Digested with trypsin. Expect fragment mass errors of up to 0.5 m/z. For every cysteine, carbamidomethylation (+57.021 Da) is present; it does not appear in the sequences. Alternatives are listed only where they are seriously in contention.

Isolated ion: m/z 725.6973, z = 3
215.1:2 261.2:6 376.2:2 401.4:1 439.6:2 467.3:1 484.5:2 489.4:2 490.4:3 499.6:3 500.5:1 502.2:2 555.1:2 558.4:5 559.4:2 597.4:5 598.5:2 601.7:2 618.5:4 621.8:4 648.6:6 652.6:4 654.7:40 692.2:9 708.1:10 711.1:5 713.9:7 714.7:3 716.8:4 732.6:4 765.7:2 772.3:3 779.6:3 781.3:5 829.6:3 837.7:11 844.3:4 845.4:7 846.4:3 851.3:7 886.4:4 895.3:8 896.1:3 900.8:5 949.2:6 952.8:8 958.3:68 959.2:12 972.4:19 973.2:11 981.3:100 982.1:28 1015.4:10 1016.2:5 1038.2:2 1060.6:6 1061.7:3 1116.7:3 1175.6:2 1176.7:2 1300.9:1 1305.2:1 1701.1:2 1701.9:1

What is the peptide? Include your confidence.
{"TLGDDIKEKDSQLNEIDNK": "99%"}

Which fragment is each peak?
981.3 = y17++, 958.3 = b17++, 654.7 = y17+++, 837.7 = y14++, 1015.4 = b18++, 708.1 = y12-H2O++, 692.2 = y18+++, 952.8 = y16++, 895.3 = y15++, 845.4 = y7, 261.2 = y2, 1060.6 = y9, 900.8 = b16++, 558.4 = b10++, 618.5 = y5, 652.6 = y11++, 716.8 = y12++, 779.6 = b14++, 846.4 = y7 iso1, 1061.7 = y9 iso1, 601.7 = b11++, 489.4 = y4, 1175.6 = y10, 376.2 = y3, 502.2 = b5, 215.1 = b2, 1176.7 = y10 iso1